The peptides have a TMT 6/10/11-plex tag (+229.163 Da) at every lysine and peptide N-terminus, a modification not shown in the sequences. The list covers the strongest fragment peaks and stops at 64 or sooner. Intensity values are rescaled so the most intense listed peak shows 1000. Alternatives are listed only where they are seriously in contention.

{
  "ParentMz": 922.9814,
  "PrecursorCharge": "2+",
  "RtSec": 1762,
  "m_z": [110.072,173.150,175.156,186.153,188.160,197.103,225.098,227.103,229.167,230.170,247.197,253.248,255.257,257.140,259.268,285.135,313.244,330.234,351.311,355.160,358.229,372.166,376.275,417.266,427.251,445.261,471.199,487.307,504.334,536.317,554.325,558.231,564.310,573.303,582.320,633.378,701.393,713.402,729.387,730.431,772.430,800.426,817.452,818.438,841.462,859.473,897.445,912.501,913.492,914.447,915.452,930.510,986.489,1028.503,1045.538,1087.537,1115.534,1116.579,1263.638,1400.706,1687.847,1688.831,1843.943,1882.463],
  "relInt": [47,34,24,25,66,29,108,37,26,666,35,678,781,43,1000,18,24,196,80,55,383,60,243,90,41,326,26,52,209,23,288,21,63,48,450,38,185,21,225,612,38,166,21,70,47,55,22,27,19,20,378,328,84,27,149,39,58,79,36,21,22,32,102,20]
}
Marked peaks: y1 at 376.28; y2 at 504.33; y3 at 633.38; y4 at 730.43; y5 at 859.47; y6 at 930.51; y7 at 1045.54; y8 at 1116.58; y9 at 1263.64; y10 at 1400.71; b1 at 358.23; b2 at 445.26; b3 at 582.32; b4 at 729.39; b5 at 800.43; b6 at 915.45; b7 at 986.49; b8 at 1115.53; y2-NH3 at 487.31; y4-NH3 at 713.40; y5-H2O at 841.46; y6-H2O at 912.50; y6-NH3 at 913.49; y7-NH3 at 1028.50; b2-H2O at 427.25; b3-H2O at 564.31; b6-H2O at 897.45; a1 at 330.23; a2 at 417.27; a3 at 554.33; a4 at 701.39; a5 at 772.43; a8 at 1087.54; SH-CO internal at 197.10; SH internal at 225.10; EP internal at 227.10; HF-CO internal at 257.14; HF internal at 285.14; PEQ internal at 355.16; SHF internal at 372.17; HFAN(deam) internal at 471.20; immonium H at 110.07; tag ion at 230.17
Rank 1: QSHFAN(deam)AEPEQK [99%]
PTMs: deamidation on N6 | Formula: C75[13C]8H127N19[15N]2O26 | Theoretical neutral mass: 1843.9470 Da | Precursor mass error: +0.7 ppm | Bond coverage: 11 of 11 | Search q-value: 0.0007 | Protein's organism: Pisum sativum | Precursor neutral mass: 1843.948 Da | Residues whose order the peaks leave open: none

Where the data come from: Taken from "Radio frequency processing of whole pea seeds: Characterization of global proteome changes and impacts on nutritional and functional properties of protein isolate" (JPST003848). Species sampled: Lathyrus oleraceus subsp. oleraceus. Sample details: material: seed protein isolate. Digested with trypsin. Acquired on Q Exactive.